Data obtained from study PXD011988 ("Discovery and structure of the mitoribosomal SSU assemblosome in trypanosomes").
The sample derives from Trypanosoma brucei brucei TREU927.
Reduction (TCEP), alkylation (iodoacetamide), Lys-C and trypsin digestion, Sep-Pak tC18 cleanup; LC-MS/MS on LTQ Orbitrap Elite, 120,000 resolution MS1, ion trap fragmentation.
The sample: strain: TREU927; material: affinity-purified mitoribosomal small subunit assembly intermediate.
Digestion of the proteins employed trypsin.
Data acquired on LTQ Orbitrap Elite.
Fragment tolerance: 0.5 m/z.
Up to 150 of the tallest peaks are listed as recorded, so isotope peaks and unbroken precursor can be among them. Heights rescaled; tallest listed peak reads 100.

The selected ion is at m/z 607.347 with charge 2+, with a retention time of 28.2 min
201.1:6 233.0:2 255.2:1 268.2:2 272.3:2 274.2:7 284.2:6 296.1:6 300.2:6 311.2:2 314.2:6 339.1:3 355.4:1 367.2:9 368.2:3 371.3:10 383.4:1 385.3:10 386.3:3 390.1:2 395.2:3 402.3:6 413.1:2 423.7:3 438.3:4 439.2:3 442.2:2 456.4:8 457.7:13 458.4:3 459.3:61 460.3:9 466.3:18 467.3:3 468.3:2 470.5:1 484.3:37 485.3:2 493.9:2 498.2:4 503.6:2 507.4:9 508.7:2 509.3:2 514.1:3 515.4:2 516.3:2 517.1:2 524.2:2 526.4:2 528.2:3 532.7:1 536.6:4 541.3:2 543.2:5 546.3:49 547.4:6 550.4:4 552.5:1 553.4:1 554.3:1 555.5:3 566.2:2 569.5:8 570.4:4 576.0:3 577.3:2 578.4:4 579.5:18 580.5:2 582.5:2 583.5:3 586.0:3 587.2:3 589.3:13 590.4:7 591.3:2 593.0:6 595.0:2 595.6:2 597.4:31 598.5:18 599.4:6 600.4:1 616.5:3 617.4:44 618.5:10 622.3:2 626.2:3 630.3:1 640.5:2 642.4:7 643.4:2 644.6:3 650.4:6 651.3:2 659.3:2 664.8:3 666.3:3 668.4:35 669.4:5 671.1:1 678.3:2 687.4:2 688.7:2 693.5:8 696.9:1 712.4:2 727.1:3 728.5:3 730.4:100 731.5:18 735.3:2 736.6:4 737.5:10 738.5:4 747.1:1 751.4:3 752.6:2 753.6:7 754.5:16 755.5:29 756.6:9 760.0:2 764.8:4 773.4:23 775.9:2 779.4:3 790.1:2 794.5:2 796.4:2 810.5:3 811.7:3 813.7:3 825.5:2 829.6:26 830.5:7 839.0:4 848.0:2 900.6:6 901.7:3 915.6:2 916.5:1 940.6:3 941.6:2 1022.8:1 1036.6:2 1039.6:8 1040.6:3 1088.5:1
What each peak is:
- 274.2: y2
- 402.3: y3
- 459.3: y4
- 546.3: y5
- 617.4: y6
- 730.4: y7
- 829.6: y8
- 900.6: y9
- 507.4: y10++
- 201.1: b2
- 314.2: b3
- 385.3: b4
- 484.3: b5
- 597.4: b6
- 668.4: b7
- 755.5: b8
- 1039.6: b11
- 296.1: b3-H2O
- 367.2: b4-H2O
- 466.3: b5-H2O
- 579.5: b6-H2O
- 650.4: b7-H2O
- 737.5: b8-H2O
- 456.4: a5
- 368.2: b4-H2O isotope
- 386.3: b4 isotope
- 460.3: y4 isotope
- 467.3: b5-H2O isotope
- 485.3: b5 isotope
- 547.4: y5 isotope
- 580.5: b6-H2O isotope
- 618.5: y6 isotope
- 651.3: b7-H2O isotope
- 669.4: b7 isotope
- 731.5: y7 isotope
- 738.5: b8-H2O isotope
- 756.6: b8 isotope
- 830.5: y8 isotope
- 901.7: y9 isotope
- 1040.6: b11 isotope
Candidates: {"EALAVIASGQVR": "very high, 99%"}
Elemental formula: C52H92N16O17
Matched intensity: 63%
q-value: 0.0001
Taxon: Trypanosoma brucei